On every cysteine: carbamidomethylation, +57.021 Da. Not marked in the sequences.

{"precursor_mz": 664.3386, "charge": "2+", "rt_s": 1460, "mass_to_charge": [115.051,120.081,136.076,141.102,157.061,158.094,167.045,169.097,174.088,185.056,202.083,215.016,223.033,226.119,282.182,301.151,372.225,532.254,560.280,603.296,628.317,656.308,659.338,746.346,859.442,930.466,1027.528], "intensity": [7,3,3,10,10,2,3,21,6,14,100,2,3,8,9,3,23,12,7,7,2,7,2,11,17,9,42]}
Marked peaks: int. PA-CO = 141.102 | int. PA = 169.097 | a2 = 174.088 | b2-NH3 = 185.056 | b2 = 202.083 | int. PQ = 226.119 | int. PAL = 282.182 | b3 = 301.151 | y3 = 372.225 | y4 = 532.254 | y5 = 603.296 | int. PALE(me)AC = 656.308 | y6 = 746.346 | y7 = 859.442 | y8 = 930.466 | y9 = 1027.528
Sequences that fit:
1. SNVPALE(me)ACPQK - 90%
Calculated monoisotopic mass: 1326.6602 Da
Explained intensity: 87%
Bond coverage: 8 of 11
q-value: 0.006
Precursor neutral mass: 1326.663 Da

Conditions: The proteins were cleaved with trypsin. Which fragmentation method? HCD.